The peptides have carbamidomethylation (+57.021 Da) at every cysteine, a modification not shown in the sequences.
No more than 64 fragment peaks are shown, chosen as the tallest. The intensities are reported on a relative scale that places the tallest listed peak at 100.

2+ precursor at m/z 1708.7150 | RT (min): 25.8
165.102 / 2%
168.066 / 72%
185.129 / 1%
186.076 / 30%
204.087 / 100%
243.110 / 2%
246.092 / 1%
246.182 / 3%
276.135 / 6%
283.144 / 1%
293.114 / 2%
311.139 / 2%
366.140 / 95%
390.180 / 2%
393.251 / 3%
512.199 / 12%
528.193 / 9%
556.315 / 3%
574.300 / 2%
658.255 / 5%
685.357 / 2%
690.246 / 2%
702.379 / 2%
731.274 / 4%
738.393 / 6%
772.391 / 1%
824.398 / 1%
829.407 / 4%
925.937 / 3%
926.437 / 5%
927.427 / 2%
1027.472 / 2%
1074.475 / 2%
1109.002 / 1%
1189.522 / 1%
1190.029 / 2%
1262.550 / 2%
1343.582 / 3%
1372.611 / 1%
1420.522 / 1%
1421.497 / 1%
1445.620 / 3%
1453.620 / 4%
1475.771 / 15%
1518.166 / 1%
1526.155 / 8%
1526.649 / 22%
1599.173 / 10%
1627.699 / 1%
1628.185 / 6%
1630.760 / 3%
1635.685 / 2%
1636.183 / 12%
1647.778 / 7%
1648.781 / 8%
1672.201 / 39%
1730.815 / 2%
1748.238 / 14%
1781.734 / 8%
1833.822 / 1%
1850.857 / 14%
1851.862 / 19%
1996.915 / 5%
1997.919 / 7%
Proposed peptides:
* LAFQNMN(+1768.64)GSEYFVK [0.90]
PTMs: an N-glycan of composition HexNAc4Hex5Fuc1 on N7
Monoisotopic mass: 3415.4158 Da
Species: Homo sapiens
Precursor neutral mass: 3415.415 Da
Residues whose order the peaks leave open: L1-A2, F3-N5, M6-N7, V13-K14
Annotated peaks:
m/z 246.182: y2
m/z 393.251: y3
m/z 556.315: y4
m/z 685.357: y5
m/z 772.391: y6
m/z 829.407: y7
m/z 185.129: b2
m/z 574.300: b5
m/z 168.066: HexNAc-2H2O oxonium
m/z 186.076: HexNAc-H2O oxonium
m/z 204.087: HexNAc oxonium
m/z 366.140: HexHexNAc oxonium
m/z 512.199: HexHexNAcFuc oxonium
m/z 528.193: Hex2HexNAc oxonium
m/z 824.398: Y0 2+
m/z 925.937: Y1 2+
m/z 1027.472: Y2 2+
m/z 1189.522: Y4 2+
m/z 1647.778: Y0
m/z 1850.857: Y1
m/z 1996.915: Y1+Fuc
m/z 243.110: internal QN
m/z 246.092: internal NM
m/z 276.135: internal FQ
m/z 283.144: internal YF-CO
m/z 293.114: internal EY
m/z 311.139: internal YF
m/z 390.180: internal FQN
m/z 926.437: Y1 2+ M+1
m/z 1190.029: Y4 2+ M+1
m/z 1648.781: Y0 M+1
m/z 1851.862: Y1 M+1
m/z 1997.919: Y1+Fuc M+1

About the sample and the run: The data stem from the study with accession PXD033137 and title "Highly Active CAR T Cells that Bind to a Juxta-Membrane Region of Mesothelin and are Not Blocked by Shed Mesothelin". Species sampled: Homo sapiens. The study maps the protease cleavage sites that release shed mesothelin (MSLN) from cells, to support an antibody and CAR T cells that bind the juxta-membrane region. Shed MSLN was immunoaffinity-purified from patient ascites, fractionated and trypsin-digested to identify its C-terminal ends by LC-MS. Shed MSLN isolated from ascites on an SS1P immunotoxin anti-MSLN affinity column (NHS-Sepharose), eluted at pH 3.0, fractionated, trypsin digested; LC-MS/MS on Orbitrap Fusion. The sample: extract: anti-MSLN affinity-purified shed MSLN, trypsin digest; fraction: fraction 5. Proteolytic enzyme: trypsin. Note that the instrument was Orbitrap Fusion.